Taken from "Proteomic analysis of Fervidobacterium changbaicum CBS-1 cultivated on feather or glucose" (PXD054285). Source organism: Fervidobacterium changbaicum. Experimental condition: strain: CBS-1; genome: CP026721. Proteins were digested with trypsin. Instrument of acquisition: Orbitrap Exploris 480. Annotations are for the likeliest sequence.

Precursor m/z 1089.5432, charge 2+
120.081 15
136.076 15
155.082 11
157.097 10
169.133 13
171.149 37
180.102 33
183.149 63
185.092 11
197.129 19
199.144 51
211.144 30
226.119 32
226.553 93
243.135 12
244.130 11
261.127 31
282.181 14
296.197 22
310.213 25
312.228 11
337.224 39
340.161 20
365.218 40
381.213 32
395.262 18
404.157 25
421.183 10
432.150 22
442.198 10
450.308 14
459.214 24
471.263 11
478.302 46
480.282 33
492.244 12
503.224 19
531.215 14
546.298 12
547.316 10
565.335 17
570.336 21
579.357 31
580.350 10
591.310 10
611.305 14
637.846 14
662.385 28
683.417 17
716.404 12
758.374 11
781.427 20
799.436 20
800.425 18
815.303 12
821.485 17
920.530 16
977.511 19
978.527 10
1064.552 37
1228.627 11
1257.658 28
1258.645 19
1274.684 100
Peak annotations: no assignments
Possible sequences: no confident match
Measured neutral mass: 2177.072 Da